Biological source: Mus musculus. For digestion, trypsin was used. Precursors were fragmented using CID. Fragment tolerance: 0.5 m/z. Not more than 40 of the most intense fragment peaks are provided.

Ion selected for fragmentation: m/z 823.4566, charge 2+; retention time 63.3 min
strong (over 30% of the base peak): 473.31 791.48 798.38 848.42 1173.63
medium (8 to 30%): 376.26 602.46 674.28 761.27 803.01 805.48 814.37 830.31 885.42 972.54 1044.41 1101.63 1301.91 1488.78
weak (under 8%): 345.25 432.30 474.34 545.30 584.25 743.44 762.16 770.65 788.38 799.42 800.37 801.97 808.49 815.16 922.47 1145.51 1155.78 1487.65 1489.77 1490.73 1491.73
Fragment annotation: y1 = 376.26, y2 = 473.31, y3 = 602.46, y5 = 798.38, y6 = 885.42, y7 = 972.54, y8 = 1101.63, y10 = 1301.91, b1 = 345.25, b2 = 432.30, b3 = 545.30, b4 = 674.28, b5 = 761.27, b6 = 848.42, b8 = 1044.41, b9 = 1173.63, y3-H2O = 584.25, b5-H2O = 743.44, b6-H2O = 830.31, a9 = 1145.51, precursor-H2O++ = 814.37, y2 isotope = 474.34, b5 isotope = 762.16, y5 isotope = 799.42
Proposed sequence: (tmt)-DSLESSPVEPK(tmt) [near certain, 99%]
Modifications: a TMT 6/10/11-plex tag on the N-terminus and a TMT 6/10/11-plex tag on K11
Molecular formula: C66[13C]8H122N14[15N]2O25
Precursor mass error: +0.6 ppm
Backbone bonds with an ion: 9 of 10
From protein: Ankyrin-2 (Ank2, Q8C8R3)
Residues: 2426-2436
Measured neutral mass: 1644.899 Da